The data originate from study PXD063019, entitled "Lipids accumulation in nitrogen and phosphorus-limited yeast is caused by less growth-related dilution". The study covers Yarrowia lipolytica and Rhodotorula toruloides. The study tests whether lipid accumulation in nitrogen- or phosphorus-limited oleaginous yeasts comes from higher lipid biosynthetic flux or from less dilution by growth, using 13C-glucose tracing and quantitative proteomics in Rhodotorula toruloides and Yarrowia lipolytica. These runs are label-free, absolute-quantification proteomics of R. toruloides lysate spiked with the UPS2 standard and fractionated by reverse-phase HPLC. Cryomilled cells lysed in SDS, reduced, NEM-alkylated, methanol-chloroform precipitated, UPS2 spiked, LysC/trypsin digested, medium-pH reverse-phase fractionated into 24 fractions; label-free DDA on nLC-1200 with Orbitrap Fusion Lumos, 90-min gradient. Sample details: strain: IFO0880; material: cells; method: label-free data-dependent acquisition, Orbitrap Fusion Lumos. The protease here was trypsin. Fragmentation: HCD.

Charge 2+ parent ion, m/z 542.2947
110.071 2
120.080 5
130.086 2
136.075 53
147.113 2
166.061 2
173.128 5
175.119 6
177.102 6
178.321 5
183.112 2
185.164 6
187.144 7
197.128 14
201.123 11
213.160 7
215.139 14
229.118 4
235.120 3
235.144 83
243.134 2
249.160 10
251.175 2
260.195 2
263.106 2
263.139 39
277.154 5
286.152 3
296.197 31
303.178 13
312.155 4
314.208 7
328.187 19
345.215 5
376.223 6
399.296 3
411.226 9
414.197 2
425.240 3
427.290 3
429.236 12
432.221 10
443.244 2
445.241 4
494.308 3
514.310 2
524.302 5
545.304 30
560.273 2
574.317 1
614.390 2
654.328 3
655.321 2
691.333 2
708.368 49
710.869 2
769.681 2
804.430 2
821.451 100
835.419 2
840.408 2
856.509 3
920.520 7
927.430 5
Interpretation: YVLYLEQR
Estimated probability: 99%
Alternatives: n/a
Modifications: none; Elemental formula: C51H78N12O14; Monoisotopic mass: 1082.5760 Da; Precursor error: -1.1 ppm; Matched intensity: 69%; Backbone bonds with an ion: 7 of 7; Observed mass: 1082.575 Da
Peak labels:
136.075,Imm-Y
175.119,y1
185.164,internal VL-CO
213.160,internal VL
215.139,internal LE-CO
235.144,a2
243.134,internal LE
249.160,internal LY-CO
263.139,b2
277.154,internal LY
286.152,y2-NH3
303.178,y2
376.223,b3
411.226,y6++
432.221,y3
545.304,y4
708.368,y5
804.430,y6-NH3
821.451,y6
920.520,y7